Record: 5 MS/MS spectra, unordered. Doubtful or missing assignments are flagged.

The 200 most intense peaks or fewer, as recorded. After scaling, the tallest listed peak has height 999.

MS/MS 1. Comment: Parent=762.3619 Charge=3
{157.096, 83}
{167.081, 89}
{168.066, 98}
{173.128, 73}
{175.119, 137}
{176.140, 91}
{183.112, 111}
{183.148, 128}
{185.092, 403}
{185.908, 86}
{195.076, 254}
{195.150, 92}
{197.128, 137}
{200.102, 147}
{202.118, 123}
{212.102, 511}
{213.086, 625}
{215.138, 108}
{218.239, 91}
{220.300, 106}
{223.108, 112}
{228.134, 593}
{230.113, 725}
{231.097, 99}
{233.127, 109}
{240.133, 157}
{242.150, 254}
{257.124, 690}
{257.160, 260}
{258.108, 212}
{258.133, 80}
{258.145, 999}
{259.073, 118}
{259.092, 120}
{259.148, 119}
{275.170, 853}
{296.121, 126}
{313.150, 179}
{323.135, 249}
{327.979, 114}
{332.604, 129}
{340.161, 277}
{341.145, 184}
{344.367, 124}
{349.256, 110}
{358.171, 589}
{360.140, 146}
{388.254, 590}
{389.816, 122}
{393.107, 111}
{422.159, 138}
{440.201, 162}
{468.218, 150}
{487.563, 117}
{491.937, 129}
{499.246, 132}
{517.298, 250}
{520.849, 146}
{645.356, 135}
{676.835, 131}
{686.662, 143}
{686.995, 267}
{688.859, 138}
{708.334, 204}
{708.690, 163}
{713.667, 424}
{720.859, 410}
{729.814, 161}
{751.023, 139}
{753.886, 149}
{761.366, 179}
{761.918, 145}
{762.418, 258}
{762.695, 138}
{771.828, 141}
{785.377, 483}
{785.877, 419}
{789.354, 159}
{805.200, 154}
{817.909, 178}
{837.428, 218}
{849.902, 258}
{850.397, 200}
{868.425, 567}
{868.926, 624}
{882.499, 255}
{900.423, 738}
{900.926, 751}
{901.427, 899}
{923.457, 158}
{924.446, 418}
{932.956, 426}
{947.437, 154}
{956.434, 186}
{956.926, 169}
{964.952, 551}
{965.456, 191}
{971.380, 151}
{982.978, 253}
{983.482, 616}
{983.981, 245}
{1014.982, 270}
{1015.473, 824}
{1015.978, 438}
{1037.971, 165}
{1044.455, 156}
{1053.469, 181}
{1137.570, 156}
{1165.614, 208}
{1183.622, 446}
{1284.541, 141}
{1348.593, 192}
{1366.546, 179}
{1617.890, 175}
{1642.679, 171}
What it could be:
* GAQTQTEEEM(ox)TRYVQELQK 99%
Error: -0.1 ppm
Share of listed intensity explained: 38%
Residues whose order the peaks leave open: G1-Q3, E9-V14, Q18-K19
What each peak is: 258.15 is y_2-NH3; 901.43 is y_14^2 M+2; 275.17 is y_2; 900.93 is y_14^2 M+1; 900.42 is y_14^2; 257.12 is b_3; 868.93 is y_14-CH4SO^2 M+1; 388.25 is y_3; 358.17 is b_4; 868.43 is y_14-CH4SO^2; 785.38 is y_12^2; 785.88 is y_12^2 M+1; 720.86 is y_11^2; 340.16 is b_4-H2O; 1014.98 is y_16^2; 257.16 is y_2-H2O; 849.90 is y_13^2; 982.98 is y_16-CH4SO^2; 517.30 is y_4; 850.40 is y_13^2 M+1; 341.15 is b_4-NH3; 468.22 is b_5-H2O; 360.14 is int(TEE); 688.86 is y_11-CH4SO^2; 645.36 is y_5; 499.25 is int(QELQ); 259.15 is y_2-NH3 M+1

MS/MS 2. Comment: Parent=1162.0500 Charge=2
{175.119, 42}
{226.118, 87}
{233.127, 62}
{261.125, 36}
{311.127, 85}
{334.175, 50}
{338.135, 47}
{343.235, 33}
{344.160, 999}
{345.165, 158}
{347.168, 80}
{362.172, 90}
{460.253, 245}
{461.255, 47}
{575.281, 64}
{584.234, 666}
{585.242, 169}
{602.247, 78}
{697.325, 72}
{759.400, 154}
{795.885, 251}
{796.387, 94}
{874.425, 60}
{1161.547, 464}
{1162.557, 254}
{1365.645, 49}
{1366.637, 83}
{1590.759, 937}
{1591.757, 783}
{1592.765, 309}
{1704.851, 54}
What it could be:
* Q(deam)EPYTLPQGFTWDALDLGDR 65%
* QEPYTLPQGFTWDALDLGDR isolated at M+1 25%
What each peak is for the leading candidate: 344.16 is int(PYT-H2O); 1590.76 is y_14; 1591.76 is y_14 M+1; 1592.77 is y_14 M+2; 795.89 is y_14^2; 460.25 is y_4; 345.17 is int(PYT-H2O) M+1; 759.40 is y_7; 796.39 is y_14^2 M+1; 362.17 is int(PYT); 226.12 is int(PQ); 347.17 is y_3; 602.25 is b_5-H2O; 575.28 is y_5; 233.13 is int(PY-CO); 874.43 is y_8; 1365.65 is y_12; 461.26 is y_4 M+1; 338.14 is b_3-H2O; 175.12 is y_1; 261.13 is int(PY)

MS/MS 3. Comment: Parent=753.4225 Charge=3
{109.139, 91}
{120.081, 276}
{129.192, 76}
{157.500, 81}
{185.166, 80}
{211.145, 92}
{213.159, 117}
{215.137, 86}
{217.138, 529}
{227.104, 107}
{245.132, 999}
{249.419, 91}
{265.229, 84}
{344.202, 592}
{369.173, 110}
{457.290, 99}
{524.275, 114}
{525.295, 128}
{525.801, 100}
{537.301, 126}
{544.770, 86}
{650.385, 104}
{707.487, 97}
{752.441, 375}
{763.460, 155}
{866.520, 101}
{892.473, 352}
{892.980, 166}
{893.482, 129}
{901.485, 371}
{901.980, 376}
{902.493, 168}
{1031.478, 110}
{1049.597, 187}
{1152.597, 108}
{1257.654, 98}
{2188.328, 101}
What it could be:
* MIVLPPLTDQTGTQLIFTAAK 90%
Error: +2.9 ppm
Share of listed intensity explained: 71%
Residues whose order the peaks leave open: M1-I2, P5-T11, G12-Q14, F17-K21
What each peak is: 245.13 is b_2; 344.20 is b_3; 217.14 is a_2; 901.98 is y_17^2 M+1; 901.49 is y_17^2; 892.47 is y_17-H2O^2; 120.08 is imm F; 1049.60 is y_10; 892.98 is y_17-H2O^2 M+1; 763.46 is y_7; 893.48 is y_17-H2O^2 M+2; 525.30 is y_10^2; 537.30 is y_5; 213.16 is int(IV); 650.39 is y_6; 525.80 is y_10^2 M+1; 457.29 is b_4; 211.15 is int(LP); 215.14 is int(LT)

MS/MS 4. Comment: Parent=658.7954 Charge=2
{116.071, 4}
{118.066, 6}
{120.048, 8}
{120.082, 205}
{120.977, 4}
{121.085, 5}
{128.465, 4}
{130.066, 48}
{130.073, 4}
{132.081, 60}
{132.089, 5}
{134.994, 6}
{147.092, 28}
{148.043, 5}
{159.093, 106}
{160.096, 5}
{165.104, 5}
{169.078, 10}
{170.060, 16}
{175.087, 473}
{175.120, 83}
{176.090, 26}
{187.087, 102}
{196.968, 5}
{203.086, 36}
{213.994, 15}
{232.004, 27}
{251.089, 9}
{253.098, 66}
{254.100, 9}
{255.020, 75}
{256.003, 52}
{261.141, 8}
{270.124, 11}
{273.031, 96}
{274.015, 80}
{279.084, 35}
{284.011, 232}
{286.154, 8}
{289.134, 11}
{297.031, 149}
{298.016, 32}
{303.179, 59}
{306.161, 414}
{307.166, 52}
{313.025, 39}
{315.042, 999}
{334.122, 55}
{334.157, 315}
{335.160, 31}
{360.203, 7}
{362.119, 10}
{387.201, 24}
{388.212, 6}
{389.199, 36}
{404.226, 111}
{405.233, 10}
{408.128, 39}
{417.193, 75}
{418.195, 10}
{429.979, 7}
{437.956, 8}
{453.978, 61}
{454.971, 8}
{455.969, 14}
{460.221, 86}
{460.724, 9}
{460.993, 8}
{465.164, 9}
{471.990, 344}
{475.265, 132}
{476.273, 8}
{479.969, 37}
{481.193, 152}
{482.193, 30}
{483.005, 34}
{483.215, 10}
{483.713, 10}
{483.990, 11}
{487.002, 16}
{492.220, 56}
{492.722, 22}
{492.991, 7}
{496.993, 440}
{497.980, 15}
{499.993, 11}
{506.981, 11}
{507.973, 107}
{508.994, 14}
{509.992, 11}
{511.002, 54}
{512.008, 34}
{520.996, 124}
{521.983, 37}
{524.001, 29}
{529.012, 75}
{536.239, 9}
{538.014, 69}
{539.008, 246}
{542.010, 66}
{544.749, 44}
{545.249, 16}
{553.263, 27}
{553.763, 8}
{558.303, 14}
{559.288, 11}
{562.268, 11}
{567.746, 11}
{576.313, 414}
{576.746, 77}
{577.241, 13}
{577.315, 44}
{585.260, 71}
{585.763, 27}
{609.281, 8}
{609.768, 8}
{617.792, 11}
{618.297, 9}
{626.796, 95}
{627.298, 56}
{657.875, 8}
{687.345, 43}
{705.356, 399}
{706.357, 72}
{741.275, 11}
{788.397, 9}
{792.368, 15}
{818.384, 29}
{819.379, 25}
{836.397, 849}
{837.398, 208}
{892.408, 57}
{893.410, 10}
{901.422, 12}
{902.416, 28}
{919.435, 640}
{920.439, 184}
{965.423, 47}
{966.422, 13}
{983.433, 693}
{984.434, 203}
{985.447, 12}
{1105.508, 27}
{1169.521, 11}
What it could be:
* FWM(ox)METATQR 99%
Error: +5.6 ppm
Share of listed intensity explained: 56%
Residues whose order the peaks leave open: none
What each peak is: 836.40 is y_7; 983.43 is y_8; 919.44 is y_8-CH4SO; 576.31 is y_5; 306.16 is a_2; 705.36 is y_6; 334.16 is b_2; 837.40 is y_7 M+1; 120.08 is imm F; 984.43 is y_8 M+1; 920.44 is y_8-CH4SO M+1; 481.19 is b_3; 475.27 is y_4; 404.23 is y_3; 159.09 is imm W; 626.80 is precursor-CH4SO^2; 460.22 is y_8-CH4SO^2; 175.12 is y_1; 576.75 is y_9-NH3^2; 417.19 is b_3-CH4SO; 706.36 is y_6 M+1; 585.26 is y_9^2; 303.18 is y_2; 492.22 is y_8^2; 627.30 is precursor-CH4SO^2 M+1; 334.12 is int(WM(ox)); 307.17 is a_2 M+1; 965.42 is y_8-H2O; 577.32 is y_5 M+1; 687.35 is y_6-H2O; 408.13 is int(M(ox)ME); 279.08 is int(M(ox)M); 335.16 is b_2 M+1; 482.19 is b_3 M+1; 818.38 is y_7-H2O; 553.26 is y_9-CH4SO^2; 585.76 is y_9^2 M+1; 1105.51 is y_9-CH4SO; 387.20 is y_3-NH3; 492.72 is y_8^2 M+1; 558.30 is y_5-H2O; 966.42 is y_8-H2O M+1; 1169.52 is y_9; 741.28 is b_5; 559.29 is y_5-NH3; 405.23 is y_3 M+1; 483.71 is y_8-H2O^2 M+1; 418.20 is b_3-CH4SO M+1; 483.22 is y_8-H2O^2; 460.72 is y_8-CH4SO^2 M+1; 465.16 is int(WM(ox)M); 251.09 is int(M(ox)M-CO); 553.76 is y_9-CH4SO^2 M+1; 286.15 is y_2-NH3; 476.27 is y_4 M+1; 160.10 is imm W M+1; 121.09 is imm F M+1

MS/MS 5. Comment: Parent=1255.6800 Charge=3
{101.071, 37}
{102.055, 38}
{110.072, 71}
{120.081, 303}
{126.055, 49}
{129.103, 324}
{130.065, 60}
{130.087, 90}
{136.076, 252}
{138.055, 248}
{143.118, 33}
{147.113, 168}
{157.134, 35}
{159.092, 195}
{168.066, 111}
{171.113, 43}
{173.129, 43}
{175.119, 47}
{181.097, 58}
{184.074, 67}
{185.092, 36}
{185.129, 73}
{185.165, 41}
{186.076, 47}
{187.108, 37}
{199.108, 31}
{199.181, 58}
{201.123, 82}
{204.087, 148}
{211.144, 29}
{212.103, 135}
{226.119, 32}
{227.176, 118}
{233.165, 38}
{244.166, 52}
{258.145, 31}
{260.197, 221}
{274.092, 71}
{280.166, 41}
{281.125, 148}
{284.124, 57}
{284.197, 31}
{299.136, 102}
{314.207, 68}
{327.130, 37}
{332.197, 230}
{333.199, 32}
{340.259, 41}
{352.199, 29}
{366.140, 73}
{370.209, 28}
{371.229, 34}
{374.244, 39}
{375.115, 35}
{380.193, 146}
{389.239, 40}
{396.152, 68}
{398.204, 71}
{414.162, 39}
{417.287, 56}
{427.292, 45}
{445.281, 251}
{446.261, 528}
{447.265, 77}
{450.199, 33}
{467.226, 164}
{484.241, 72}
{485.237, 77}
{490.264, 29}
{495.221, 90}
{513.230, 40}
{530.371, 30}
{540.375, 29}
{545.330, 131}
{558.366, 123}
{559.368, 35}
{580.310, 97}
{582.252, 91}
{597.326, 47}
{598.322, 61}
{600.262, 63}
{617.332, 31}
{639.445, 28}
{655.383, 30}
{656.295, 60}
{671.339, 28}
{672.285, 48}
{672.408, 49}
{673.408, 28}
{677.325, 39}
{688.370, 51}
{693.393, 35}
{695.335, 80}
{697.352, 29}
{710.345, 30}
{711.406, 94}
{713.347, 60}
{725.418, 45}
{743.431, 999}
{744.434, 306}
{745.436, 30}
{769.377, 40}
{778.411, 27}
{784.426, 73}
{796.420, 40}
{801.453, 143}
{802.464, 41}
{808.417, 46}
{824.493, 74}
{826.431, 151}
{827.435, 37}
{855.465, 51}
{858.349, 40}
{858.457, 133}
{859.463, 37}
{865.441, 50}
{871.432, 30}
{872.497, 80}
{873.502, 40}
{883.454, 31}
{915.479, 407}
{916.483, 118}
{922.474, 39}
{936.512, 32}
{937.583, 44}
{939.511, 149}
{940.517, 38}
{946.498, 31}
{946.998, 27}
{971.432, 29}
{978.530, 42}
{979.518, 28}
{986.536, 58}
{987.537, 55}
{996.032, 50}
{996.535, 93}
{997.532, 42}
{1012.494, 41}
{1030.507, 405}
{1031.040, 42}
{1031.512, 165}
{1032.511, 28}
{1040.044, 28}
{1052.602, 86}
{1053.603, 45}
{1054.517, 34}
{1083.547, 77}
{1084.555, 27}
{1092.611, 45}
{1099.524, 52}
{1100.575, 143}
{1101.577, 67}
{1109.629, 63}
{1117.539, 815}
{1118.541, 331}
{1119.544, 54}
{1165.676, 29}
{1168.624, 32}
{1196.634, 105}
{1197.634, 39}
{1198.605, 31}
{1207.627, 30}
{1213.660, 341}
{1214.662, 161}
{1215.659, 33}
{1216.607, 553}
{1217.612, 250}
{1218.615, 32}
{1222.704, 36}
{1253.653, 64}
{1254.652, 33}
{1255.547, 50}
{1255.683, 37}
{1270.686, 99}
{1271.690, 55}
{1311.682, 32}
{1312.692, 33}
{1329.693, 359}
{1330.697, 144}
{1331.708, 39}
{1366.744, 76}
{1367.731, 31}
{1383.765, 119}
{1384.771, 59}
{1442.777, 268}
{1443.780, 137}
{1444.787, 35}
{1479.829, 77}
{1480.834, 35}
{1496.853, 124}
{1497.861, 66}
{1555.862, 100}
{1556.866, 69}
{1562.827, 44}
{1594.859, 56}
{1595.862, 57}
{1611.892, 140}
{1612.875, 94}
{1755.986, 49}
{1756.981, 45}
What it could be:
* AIFILNEANNLGLLDPN(deam)SVSLIILVSDGDPTVGELK 85%
* AIFILNEANNLGLLDPNSVSLIILVSDGDPTVGELK isolated at M+1 15%
Error: +1.2 ppm
Share of listed intensity explained: 67%
Residues whose order the peaks leave open: A1-I2, D15-V19, S20-L21, P30-T31
What each peak is for the leading candidate: 743.43 is y_7; 1117.54 is y_11; 1216.61 is y_12; 446.26 is y_4; 915.48 is y_9; 1030.51 is y_10; 1329.69 is y_13; 1213.66 is b_11; 1118.54 is y_11 M+1; 129.10 is y_1-H2O; 744.43 is y_7 M+1; 120.08 is imm F; 1442.78 is y_14; 445.28 is b_4; 1217.61 is y_12 M+1; 332.20 is b_3; 260.20 is y_2; 147.11 is y_1; 1031.51 is y_10 M+1; 1214.66 is b_11 M+1; 1330.70 is y_13 M+1; 1100.58 is b_10; 801.45 is b_7; 1443.78 is y_14 M+1; 858.46 is y_8; 545.33 is y_5; 1496.85 is b_14; 558.37 is b_5; 1383.77 is b_13; 227.18 is int(IL); 916.48 is y_9 M+1; 1196.63 is b_11-NH3; 1555.86 is y_15; 1270.69 is b_12; 130.09 is y_1-NH3; 201.12 is int(SL); 872.50 is b_8; 1083.55 is b_10-NH3; 447.27 is y_4 M+1; 1479.83 is b_14-NH3; 1366.74 is b_13-NH3; 784.43 is b_7-NH3; 185.13 is b_2; 484.24 is int(PTVGE); 1556.87 is y_15 M+1; 314.21 is int(SLI); 1101.58 is b_10 M+1; 1497.86 is b_14 M+1; 1253.65 is b_12-NH3; 1384.77 is b_13 M+1; 199.18 is int(IL-CO); 986.54 is b_9; 181.10 is int(PT-H2O); 1595.86 is b_15-NH3 M+1; 417.29 is a_4; 1594.86 is b_15-NH3; 987.54 is b_9 M+1; 1271.69 is b_12 M+1; 1119.54 is y_11 M+2; 1099.52 is y_11-H2O; 855.47 is b_8-NH3; 1755.99 is y_17; 672.41 is b_6; 597.33 is int(PTVGEL); 1756.98 is y_17 M+1; 725.42 is y_7-H2O; 427.29 is int(SLII); 173.13 is int(SL-CO); 171.11 is int(LG); 340.26 is int(LII); 1012.49 is y_10-H2O; 389.24 is y_3; 873.50 is b_8 M+1; 374.24 is int(IFI); 1331.71 is y_13 M+2; 1197.63 is b_11-NH3 M+1; 102.06 is imm E; 187.11 is int(SV); 1255.68 is precursor^3; 859.46 is y_8 M+1; 375.12 is int(SDGD); 559.37 is b_5 M+1; 1444.79 is y_14 M+2; 1480.83 is b_14-NH3 M+1; 157.13 is a_2; 371.23 is y_3-H2O; 1254.65 is b_12-NH3 M+1; 1312.69 is y_13-H2O M+1; 143.12 is int(LG-CO); 1215.66 is b_11 M+2; 1311.68 is y_13-H2O; 333.20 is b_3 M+1; 1218.62 is y_12 M+2; 1198.61 is y_12-H2O; 284.20 is int(LGL); 199.11 is int(PT); 258.15 is int(TVG); 530.37 is a_5; 745.44 is y_7 M+2; 655.38 is b_6-NH3; 1032.51 is y_10 M+2; 673.41 is b_6 M+1; 1084.56 is b_10-NH3 M+1

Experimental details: The material is from Homo sapiens. enzyme=trypsin. Peptide fragmentation: HCD.